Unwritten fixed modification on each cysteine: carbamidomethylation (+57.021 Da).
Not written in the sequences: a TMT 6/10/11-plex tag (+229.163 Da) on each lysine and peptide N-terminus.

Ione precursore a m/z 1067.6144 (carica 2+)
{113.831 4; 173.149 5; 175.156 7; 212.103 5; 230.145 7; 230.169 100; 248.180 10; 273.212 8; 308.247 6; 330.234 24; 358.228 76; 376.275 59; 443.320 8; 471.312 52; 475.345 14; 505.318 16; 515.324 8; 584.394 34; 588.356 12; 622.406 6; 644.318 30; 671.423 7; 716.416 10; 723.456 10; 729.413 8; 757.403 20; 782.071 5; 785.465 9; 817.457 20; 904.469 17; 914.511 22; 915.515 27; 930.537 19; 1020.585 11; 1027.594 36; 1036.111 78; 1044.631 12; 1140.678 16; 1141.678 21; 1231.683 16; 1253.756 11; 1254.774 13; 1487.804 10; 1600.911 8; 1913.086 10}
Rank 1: QLLSNELLLTQM[Oxidation]EK
Match probability: 0.99
Modifications: oxidation on M12; Chemical formula: C88[13C]8H166N20[15N]2O29S; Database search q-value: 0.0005; Measured neutral mass: 2133.214 Da; Order taken from the database: T10-M12
Peaks accounted for: 230.17 -> intact tag, 330.23 -> a1, 358.23 -> b1, 376.28 -> y1, 443.32 -> a2, 471.31 -> b2, 505.32 -> y2, 584.39 -> b3, 588.36 -> y3-CH4SO, 671.42 -> b4, 716.42 -> y4-CH4SO, 785.47 -> b5, 817.46 -> y5-CH4SO, 914.51 -> b6, 930.54 -> y6-CH4SO, 1027.59 -> b7, 1140.68 -> b8, 1141.68 -> b8 iso1, 1253.76 -> b9

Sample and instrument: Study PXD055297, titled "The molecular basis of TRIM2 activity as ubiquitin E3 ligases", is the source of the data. Species listed for the study: Homo sapiens and Mus musculus. Conditions of this sample: method: TMT isobaric labelling, high pH reversed-phase fractionation, nanoLC-MS/MS DDA; fraction: fraction 3. Proteolysis: trypsin. These are HCD spectra.